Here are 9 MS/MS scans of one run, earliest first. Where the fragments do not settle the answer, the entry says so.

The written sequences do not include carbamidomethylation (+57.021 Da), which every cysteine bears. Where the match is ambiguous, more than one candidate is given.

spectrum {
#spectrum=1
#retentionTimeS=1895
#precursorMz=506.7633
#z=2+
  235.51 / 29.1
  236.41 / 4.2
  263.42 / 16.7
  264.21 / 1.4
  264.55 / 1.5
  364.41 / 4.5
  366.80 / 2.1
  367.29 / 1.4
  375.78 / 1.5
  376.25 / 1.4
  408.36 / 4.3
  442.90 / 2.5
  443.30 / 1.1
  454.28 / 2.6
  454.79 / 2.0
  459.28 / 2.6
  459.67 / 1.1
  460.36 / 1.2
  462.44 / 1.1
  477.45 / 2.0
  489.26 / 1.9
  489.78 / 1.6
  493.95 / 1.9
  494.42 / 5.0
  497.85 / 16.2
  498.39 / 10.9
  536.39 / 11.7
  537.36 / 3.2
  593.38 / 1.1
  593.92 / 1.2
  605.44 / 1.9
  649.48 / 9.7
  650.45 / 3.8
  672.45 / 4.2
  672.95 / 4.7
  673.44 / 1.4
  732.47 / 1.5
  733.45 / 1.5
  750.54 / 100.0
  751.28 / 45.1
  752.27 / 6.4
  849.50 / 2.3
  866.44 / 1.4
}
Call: YVTLQCTK
Match confidence: 99%
Ion assignments:
y6 750.54
b2 263.42
precursor-H2O++ 497.85
y4 536.39
y5 649.48
b3 364.41
y3 408.36
y5 13C 650.45
y4 13C 537.36
b4-H2O 459.28
y6-H2O++ 366.80
b4 477.45

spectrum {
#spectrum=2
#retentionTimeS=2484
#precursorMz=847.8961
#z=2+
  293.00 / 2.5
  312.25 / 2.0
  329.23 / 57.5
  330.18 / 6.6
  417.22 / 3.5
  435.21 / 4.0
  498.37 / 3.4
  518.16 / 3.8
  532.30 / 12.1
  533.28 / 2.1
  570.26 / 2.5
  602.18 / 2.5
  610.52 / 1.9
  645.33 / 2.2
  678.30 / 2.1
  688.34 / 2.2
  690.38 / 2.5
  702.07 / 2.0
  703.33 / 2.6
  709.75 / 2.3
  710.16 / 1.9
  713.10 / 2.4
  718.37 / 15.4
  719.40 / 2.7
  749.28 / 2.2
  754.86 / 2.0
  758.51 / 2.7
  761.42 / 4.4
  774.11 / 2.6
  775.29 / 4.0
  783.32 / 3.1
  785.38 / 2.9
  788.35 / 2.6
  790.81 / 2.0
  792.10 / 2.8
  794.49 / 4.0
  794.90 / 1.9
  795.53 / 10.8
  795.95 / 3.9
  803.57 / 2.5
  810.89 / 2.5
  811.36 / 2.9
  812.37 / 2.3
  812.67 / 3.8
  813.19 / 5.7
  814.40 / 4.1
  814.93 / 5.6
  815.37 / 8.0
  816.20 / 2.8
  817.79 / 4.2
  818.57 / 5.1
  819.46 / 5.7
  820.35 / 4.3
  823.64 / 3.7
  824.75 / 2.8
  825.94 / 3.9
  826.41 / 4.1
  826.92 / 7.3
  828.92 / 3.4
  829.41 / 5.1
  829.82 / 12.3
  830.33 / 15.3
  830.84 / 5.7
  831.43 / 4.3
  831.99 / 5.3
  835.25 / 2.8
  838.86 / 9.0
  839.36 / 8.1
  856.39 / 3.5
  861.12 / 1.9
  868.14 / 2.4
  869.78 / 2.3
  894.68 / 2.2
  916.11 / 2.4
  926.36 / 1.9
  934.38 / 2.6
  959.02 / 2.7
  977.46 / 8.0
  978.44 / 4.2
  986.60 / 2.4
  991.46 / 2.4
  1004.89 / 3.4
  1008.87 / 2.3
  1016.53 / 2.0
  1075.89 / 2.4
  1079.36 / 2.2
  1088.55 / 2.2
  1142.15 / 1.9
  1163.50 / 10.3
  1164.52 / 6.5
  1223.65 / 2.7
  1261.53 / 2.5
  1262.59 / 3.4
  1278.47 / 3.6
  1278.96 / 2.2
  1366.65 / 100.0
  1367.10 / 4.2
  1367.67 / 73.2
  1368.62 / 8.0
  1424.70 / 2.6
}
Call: IFRDGEESGPYDGPR
Match confidence: 99%
Ion assignments:
b12 1366.65
y3 329.23
b6 718.37
b7-NH3 or y8-H2O 830.33
b4 532.30
y11 1163.50
precursor-H2O++ 838.86
y9 977.46
y11 13C 1164.52
a7 819.46
b7-H2O 829.41
y7 761.42
y9 13C 978.44
y12 1278.47
b3 417.22
b6 13C 719.40
b8 934.38
a6 690.38
y12-NH3 1261.53
b9 991.46
b4 13C 533.28
y3-NH3 312.25

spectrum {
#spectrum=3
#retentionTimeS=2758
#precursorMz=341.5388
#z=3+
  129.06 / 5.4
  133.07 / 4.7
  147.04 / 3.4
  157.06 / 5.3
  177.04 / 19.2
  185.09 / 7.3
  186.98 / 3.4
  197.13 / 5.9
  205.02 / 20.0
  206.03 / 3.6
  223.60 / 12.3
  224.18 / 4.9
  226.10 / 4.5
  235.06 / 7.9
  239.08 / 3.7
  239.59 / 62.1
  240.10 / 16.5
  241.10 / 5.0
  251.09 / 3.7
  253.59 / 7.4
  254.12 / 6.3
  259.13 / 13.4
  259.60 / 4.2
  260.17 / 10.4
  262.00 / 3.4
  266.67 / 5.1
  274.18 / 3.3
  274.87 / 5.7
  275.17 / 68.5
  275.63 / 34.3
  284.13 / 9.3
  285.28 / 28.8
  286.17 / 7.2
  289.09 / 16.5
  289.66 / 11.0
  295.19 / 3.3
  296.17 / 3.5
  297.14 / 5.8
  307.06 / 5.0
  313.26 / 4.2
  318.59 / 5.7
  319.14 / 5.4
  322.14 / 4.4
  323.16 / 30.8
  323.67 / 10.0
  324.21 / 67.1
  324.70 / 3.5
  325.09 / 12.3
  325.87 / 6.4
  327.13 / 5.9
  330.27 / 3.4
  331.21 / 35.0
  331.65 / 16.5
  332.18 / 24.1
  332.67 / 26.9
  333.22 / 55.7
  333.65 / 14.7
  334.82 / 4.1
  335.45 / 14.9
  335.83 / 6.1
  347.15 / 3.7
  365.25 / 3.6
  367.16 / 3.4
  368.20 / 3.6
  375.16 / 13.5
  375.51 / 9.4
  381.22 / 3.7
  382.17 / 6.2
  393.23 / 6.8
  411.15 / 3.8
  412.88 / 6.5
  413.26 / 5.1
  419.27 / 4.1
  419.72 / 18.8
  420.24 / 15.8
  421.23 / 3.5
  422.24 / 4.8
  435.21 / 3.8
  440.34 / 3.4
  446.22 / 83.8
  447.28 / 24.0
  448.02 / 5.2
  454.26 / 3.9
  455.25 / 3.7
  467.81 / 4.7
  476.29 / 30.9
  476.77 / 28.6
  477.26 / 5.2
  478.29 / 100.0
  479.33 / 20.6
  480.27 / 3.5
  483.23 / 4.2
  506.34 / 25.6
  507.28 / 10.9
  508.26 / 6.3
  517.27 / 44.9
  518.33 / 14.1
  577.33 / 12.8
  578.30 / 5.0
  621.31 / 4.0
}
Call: ALHALADALK
Match confidence: 99%
Ion assignments:
y4 446.22
y5 517.27
y3 331.21
y9++ 476.29
b5 506.34
y4 13C 447.28
y8++ 419.72
b6++ 289.09
y5 13C 518.33
b4-H2O 375.16
y5++ 259.13
b6 577.33
y4++ 223.60
b5 13C 507.28
y2 260.17
b2 185.09
b4 393.23
b6 13C 578.30
b3 322.14
y1 147.04

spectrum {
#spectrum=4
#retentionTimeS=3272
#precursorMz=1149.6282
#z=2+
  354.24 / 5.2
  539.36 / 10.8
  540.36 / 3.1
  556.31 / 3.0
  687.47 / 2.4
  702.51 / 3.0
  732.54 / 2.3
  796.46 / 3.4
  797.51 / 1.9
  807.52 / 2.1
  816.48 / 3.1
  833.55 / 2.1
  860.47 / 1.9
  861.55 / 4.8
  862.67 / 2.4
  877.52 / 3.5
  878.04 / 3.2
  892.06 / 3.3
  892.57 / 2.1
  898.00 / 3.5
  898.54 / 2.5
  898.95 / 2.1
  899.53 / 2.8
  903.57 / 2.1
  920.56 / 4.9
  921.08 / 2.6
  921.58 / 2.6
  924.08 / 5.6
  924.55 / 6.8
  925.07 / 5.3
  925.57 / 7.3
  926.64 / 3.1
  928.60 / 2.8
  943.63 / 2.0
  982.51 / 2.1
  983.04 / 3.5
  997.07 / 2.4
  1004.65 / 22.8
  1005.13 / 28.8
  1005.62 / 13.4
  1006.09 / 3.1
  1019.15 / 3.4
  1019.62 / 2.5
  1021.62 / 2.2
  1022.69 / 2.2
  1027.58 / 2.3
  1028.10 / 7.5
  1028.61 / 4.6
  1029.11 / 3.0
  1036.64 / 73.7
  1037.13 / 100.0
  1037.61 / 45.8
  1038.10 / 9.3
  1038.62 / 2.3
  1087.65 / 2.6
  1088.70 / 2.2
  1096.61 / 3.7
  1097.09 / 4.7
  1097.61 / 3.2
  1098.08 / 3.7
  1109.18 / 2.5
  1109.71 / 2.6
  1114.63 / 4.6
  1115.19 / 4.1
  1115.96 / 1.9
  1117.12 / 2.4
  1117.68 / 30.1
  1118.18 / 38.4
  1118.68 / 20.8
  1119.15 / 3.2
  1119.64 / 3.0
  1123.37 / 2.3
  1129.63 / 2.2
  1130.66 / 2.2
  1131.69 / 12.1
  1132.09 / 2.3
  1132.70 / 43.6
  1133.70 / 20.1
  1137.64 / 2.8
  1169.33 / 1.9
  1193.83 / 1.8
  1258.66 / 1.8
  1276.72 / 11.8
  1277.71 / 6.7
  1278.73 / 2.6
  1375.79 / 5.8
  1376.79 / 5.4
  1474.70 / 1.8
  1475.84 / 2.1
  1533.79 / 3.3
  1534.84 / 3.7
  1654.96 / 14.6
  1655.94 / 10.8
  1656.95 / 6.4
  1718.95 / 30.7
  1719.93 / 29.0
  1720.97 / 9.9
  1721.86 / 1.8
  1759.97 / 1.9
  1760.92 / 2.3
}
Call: LIPQKPM(ox)VVEPFSNYPPLGR
Match confidence: 99%
Ion assignments:
y18++ 1036.64
y15 1718.95
y15 13C 1719.93
b9-H2O 1004.65
y11 1276.72
y5 539.36
y11 13C 1277.71
y12 1375.79
y16++ 924.08
y12 13C 1376.79
a7 796.46
y5 13C 540.36
y7 816.48
y6 702.51
b15 13C 1760.92
b9 1022.69
y10-NH3 1130.66
y10-H2O 1129.63
y8 903.57
b7-NH3 807.52
b15 1759.97
y11-H2O 1258.66

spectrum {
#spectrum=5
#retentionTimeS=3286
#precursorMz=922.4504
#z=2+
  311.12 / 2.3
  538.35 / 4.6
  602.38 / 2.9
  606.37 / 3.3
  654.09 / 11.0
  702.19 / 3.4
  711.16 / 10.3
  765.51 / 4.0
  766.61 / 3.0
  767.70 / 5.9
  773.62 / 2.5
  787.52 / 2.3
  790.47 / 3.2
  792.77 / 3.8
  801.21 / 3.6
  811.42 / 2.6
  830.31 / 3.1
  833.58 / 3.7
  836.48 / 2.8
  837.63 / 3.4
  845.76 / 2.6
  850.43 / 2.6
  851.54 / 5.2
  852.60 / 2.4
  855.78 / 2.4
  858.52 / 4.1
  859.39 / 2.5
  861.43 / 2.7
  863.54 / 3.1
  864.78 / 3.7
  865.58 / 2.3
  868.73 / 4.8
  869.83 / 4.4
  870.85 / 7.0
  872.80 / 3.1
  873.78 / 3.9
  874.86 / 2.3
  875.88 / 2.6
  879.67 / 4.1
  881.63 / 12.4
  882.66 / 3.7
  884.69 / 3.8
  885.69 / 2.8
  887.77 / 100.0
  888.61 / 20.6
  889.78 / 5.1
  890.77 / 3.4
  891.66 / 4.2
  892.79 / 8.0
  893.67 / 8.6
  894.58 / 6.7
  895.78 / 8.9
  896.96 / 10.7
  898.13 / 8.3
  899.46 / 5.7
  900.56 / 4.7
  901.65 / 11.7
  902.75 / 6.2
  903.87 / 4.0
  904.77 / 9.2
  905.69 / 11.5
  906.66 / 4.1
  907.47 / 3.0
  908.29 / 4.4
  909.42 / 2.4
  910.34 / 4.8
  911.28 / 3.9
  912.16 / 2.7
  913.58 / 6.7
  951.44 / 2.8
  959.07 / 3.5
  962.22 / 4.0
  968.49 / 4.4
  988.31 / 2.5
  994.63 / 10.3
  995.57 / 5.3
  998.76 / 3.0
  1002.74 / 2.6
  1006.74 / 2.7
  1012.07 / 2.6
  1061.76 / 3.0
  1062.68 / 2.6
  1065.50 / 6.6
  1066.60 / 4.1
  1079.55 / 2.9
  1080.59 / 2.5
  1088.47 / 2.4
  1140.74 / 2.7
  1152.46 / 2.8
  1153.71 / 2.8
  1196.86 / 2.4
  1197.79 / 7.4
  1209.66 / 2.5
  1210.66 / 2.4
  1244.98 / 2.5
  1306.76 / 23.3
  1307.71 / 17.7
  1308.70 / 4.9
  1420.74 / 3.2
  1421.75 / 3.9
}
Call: FYINPGSATGAYNALER
Match confidence: 99%
Ion assignments:
y13 1306.76
y13 13C 1307.71
y13++ 654.09
y14++ 711.16
y9 994.63
y8 893.67
y9 13C 995.57
b4 538.35
y6 765.51
b8-NH3 833.58
y14 1420.74
y5 602.38
b11 1079.55
y7 836.48
b9 951.44
b8 850.43
y12 1209.66
b11 13C 1080.59
b2 311.12

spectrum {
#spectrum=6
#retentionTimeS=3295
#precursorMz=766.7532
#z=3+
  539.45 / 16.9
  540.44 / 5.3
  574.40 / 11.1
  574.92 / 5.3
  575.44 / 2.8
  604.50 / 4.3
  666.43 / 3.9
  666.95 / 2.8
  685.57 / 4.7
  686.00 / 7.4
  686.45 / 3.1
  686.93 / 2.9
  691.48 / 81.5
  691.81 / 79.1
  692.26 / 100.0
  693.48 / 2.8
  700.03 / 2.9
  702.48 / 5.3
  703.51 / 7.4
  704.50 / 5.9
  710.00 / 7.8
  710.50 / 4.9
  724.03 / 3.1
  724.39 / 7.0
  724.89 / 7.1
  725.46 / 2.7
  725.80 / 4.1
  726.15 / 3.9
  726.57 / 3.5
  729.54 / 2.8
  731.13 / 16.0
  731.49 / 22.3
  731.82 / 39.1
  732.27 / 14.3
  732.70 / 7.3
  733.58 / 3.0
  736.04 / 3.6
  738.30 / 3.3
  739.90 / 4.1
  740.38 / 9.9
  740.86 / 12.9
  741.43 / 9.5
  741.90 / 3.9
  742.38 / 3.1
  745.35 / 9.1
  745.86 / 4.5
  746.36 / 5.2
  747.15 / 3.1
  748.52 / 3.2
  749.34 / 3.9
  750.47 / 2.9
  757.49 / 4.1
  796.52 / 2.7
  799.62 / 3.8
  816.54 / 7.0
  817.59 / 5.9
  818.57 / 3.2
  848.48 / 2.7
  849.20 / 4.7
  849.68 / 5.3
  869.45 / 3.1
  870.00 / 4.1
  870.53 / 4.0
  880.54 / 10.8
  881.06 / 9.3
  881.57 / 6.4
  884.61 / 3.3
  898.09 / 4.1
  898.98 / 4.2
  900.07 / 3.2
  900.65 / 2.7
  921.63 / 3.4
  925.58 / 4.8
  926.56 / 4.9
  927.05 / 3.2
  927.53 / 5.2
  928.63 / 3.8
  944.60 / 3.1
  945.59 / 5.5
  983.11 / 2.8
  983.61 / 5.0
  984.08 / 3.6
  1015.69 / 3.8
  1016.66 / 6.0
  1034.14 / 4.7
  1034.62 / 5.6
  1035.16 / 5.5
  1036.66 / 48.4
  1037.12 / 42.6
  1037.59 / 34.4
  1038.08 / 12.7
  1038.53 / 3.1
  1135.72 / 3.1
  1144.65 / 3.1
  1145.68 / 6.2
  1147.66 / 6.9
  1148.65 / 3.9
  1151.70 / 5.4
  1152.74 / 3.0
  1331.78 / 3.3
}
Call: LIPQKPM(ox)VVEPFSNYPPLGR
Match confidence: 85%
Ion assignments:
y18+++ 691.48
y18++ 1036.66
y5 539.45
y10++ 574.40
b15++ 880.54
y7 816.54
y10 1147.66
b10 1151.70
y6 702.48
y5 13C 540.44
y10 13C 1148.65
b10 13C 1152.74

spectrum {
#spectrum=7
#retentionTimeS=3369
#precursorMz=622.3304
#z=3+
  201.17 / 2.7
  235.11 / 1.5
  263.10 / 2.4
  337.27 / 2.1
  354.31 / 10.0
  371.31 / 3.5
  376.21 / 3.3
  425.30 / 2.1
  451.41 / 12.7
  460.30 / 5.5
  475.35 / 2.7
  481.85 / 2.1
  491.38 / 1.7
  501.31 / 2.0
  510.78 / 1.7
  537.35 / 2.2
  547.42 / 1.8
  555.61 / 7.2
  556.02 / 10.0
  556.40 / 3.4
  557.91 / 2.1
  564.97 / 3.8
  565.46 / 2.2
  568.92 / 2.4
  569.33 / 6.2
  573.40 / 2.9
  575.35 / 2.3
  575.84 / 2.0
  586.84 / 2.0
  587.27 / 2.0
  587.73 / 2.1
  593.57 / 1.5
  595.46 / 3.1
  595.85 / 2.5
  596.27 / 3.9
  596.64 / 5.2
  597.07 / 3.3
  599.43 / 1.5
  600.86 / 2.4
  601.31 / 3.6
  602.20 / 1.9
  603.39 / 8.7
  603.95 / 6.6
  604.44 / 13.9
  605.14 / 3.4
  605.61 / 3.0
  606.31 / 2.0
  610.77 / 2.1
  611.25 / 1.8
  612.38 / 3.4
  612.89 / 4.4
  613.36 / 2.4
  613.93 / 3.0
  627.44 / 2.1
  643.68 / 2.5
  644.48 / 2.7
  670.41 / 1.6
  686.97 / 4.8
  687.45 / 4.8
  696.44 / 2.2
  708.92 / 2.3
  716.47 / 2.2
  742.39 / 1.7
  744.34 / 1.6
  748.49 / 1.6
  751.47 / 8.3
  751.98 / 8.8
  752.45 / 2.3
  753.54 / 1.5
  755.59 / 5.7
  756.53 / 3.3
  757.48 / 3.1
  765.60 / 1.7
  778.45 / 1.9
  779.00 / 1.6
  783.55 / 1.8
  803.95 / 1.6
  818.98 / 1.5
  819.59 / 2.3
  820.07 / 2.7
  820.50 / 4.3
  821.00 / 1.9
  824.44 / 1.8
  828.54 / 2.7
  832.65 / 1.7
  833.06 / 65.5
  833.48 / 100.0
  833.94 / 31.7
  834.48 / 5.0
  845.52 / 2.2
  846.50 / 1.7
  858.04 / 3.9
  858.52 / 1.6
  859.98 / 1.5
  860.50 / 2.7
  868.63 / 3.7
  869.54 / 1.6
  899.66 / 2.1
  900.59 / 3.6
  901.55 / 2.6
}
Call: unknown

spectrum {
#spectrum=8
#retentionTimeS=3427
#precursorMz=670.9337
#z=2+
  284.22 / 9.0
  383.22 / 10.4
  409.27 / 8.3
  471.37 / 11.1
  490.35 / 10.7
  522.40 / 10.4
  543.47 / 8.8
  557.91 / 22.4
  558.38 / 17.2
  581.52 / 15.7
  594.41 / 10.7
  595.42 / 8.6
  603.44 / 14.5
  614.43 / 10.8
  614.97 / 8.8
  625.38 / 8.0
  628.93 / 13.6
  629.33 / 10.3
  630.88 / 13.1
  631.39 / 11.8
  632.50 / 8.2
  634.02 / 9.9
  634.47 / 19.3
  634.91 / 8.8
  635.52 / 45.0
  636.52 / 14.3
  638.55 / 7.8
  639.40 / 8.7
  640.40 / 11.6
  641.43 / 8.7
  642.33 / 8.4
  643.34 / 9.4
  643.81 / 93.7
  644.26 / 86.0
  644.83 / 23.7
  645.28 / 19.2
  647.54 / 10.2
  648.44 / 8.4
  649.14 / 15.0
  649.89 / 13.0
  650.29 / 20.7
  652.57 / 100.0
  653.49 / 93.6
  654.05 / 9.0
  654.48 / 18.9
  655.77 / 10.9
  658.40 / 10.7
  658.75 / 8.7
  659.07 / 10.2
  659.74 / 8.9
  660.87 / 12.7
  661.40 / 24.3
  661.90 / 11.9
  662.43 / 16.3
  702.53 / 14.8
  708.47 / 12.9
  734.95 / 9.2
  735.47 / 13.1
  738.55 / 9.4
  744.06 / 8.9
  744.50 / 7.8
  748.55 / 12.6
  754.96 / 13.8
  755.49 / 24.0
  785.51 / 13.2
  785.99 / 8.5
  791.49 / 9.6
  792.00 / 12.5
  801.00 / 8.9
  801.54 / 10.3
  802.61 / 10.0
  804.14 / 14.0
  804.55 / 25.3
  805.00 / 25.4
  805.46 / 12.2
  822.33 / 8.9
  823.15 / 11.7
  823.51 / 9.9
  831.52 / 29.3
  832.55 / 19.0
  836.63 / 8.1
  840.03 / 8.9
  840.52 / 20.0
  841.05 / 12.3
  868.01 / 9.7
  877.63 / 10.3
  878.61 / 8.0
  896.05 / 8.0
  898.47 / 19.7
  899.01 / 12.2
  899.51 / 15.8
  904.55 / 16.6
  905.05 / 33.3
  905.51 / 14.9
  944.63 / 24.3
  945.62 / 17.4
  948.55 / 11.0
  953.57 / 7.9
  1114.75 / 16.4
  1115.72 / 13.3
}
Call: LIGLLEVLSQKK
Match confidence: 90%
Ion assignments:
y7 831.52
y8 944.63
y7 13C 832.55
y8 13C 945.62
y10 1114.75
y6 702.53
y5 603.44
y10 13C 1115.72
y4 490.35
b7 738.55
b3 284.22
b6 639.40

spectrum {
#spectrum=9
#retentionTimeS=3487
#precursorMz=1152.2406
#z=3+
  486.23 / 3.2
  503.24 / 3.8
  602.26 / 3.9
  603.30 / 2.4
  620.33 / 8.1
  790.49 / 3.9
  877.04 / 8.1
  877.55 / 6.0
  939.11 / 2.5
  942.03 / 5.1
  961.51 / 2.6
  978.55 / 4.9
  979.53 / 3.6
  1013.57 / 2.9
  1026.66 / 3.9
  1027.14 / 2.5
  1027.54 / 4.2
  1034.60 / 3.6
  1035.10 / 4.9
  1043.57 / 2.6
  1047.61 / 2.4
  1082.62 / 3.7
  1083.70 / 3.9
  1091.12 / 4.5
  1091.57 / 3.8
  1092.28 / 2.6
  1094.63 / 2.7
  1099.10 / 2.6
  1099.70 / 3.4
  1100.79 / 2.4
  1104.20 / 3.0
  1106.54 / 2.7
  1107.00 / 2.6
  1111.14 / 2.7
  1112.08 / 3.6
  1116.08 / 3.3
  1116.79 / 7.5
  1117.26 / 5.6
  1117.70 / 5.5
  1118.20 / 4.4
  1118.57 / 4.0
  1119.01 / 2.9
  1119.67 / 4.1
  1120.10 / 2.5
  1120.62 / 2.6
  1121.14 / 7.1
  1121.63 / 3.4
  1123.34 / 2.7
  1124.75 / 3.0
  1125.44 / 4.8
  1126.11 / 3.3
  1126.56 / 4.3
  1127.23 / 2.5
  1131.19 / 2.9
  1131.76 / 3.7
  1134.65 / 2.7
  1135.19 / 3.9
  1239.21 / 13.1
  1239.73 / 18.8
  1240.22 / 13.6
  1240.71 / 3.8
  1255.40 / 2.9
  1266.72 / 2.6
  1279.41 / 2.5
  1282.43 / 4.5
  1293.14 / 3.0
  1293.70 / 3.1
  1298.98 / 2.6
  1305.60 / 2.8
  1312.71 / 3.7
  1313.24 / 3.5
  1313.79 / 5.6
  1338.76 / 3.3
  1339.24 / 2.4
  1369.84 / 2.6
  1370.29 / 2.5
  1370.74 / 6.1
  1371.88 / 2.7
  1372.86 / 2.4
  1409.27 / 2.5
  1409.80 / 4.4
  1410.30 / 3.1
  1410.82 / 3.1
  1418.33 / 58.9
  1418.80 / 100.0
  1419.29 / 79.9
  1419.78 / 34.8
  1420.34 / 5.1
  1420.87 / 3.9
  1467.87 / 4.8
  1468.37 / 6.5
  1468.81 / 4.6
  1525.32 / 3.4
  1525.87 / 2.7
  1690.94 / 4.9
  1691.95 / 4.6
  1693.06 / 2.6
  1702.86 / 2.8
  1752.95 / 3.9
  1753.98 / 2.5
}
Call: YGGQDVPNFPAQLSVEPAVDTSGVHVFGPGVEGK
Match confidence: 90%
Ion assignments:
y28++ 1418.33
y25++ 1239.21
b6 620.33
y18++ 877.04
b9 978.55
y22++ 1091.12
y8 790.49
y18 1752.95
y10 1026.66
b5-H2O 503.24
y26++ 1312.71
b9 13C 979.53
y30++ 1525.32
b16 1702.86
y18 13C 1753.98

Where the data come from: Enzyme used for proteolysis: trypsin. Fragment m/z values are accurate only to about 0.5.